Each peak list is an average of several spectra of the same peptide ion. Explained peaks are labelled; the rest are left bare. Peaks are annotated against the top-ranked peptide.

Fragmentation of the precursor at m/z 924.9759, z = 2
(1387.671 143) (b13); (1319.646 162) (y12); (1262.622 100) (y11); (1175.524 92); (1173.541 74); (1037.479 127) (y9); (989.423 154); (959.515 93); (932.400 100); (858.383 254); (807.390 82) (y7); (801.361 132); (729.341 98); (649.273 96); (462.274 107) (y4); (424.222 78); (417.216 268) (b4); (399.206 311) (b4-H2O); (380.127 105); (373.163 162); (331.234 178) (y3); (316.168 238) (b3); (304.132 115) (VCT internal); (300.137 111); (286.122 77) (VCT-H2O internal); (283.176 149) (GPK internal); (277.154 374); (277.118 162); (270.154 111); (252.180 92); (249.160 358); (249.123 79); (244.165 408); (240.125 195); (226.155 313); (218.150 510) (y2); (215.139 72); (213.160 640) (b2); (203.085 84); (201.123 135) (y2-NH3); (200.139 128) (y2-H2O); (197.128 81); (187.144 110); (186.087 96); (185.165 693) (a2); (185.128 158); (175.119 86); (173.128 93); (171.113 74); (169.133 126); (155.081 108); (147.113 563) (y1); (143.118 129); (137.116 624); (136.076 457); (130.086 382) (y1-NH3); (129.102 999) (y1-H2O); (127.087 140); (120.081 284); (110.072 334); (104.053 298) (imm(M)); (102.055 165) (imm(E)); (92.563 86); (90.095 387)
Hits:
1. IVCTIGPKTESEEMLAK, 0.99
Calculated monoisotopic mass: 1847.9373 Da
Matched intensity: 48%
Source protein: Pyruvate kinase I (pykF, P0AD61)
Protein positions: 6-22
Residues whose order the peaks leave open: I1-V2, P7-K8, T9-E10, S11-E13

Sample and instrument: The sample was sourced from Escherichia coli. How were the ions fragmented? By HCD.